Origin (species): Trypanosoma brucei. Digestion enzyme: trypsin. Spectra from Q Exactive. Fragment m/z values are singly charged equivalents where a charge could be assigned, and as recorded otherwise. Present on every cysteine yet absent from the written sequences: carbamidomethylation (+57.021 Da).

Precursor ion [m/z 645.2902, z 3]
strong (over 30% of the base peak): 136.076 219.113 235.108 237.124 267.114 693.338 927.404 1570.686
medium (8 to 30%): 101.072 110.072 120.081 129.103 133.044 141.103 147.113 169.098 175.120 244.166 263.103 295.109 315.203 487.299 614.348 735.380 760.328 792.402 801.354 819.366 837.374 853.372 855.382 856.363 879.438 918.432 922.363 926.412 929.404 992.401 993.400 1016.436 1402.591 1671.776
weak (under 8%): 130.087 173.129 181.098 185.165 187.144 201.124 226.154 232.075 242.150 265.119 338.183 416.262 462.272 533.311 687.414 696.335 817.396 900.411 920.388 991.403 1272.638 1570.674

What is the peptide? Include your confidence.
TYTGHTSAVYCCAFAPK, near certain, 99%

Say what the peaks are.
136.076 = Y immonium, 693.338 = y6, 237.124 = a2, 853.372 = y7, 918.432 = b9, 244.166 = y2, 129.103 = y1-H2O, 1016.436 = y8, 120.081 = F immonium, 819.366 = b8, 801.354 = b8-H2O, 110.072 = H immonium, 133.044 = C(cam) immonium, 147.113 = y1, 315.203 = y3, 533.311 = y5, 130.087 = y1-NH3, 462.272 = y4, 265.119 = b2, 226.154 = y2-H2O

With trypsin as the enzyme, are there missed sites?
No site was missed.